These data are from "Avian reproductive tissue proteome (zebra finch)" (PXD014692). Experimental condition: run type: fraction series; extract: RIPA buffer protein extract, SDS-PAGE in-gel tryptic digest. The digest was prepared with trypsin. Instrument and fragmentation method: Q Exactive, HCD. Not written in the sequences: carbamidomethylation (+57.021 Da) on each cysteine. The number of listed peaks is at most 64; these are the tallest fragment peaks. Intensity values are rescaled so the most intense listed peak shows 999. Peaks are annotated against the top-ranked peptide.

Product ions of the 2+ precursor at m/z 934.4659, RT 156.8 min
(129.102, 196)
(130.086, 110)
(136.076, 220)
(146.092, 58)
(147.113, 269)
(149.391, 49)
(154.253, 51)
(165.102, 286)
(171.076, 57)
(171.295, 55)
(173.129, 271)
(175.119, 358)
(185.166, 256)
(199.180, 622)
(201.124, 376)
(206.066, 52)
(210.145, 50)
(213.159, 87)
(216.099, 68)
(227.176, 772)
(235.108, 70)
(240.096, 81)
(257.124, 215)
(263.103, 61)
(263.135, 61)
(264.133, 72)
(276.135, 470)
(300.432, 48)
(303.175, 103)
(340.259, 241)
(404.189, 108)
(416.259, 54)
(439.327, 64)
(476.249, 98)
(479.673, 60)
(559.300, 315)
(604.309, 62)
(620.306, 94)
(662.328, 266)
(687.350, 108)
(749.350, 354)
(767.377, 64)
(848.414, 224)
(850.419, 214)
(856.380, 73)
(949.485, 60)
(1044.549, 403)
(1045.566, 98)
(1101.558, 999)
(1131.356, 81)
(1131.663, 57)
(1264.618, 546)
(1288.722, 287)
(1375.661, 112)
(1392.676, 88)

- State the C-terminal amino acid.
  The residue is lysine (K).

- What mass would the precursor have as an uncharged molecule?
  In daltons, 1866.917, from (m/z − 1.00728) × 2.

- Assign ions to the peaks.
  147.113 = y1; 620.306 = y5; 749.350 = y6; 848.414 = y7; 1044.549 = y9; 1101.558 = y10; 1264.618 = y11; 1392.676 = y12; 201.124 = b2; 476.249 = b4; 604.309 = b5; 767.377 = b6; 129.102 = y1-18; 130.086 = y1-17; 1375.661 = y12-17; 173.129 = a2; 257.124 = QQ internal; 276.135 = FQ internal; 404.189 = FQQ internal; 136.076 = immonium Y

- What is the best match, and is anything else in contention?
  1) SLFQQYGPVVECDVVK [very high]

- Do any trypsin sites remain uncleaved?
  Missed sites: 0.

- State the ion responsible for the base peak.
  Ion: y10. m/z: 1101.558. Corresponds to the last 10 residues (GPVVECDVVK), charge 1+.